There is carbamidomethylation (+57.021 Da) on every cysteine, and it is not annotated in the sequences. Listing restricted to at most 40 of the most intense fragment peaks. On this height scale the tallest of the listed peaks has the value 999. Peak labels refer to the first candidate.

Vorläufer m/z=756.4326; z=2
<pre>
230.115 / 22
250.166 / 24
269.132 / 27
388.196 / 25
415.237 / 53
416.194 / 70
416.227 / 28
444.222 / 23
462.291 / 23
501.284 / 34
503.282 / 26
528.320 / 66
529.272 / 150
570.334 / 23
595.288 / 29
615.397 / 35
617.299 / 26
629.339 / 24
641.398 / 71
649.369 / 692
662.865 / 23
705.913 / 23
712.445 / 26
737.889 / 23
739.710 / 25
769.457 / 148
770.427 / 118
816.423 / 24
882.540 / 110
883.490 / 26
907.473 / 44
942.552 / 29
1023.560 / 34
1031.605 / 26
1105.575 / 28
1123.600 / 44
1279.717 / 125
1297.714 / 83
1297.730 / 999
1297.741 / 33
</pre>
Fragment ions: 415.237 -> y5; 416.194 -> PGNF internal; 528.320 -> y6; 641.398 -> y7; 649.369 -> y14^2+; 705.913 -> y15^2+; 712.445 -> y8; 769.457 -> y9; 882.540 -> y10; 1297.730 -> y14
Call: TIPGNFIGALIGPGGK
Reliability: high
Runners-up: none in contention
Mods: none; Chemical formula: C70H114N18O19; Monoisotopic mass: 1510.8508 Da; Error: -0.1 ppm; Intensity explained: 65%; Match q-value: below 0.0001; Taxon: Flavobacterium johnsoniae

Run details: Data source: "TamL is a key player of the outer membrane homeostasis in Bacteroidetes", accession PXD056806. Source species: Flavobacterium johnsoniae. Recorded for this sample: medium: CYE medium. Digest: trypsin. Note that the instrument was timsTOF Pro.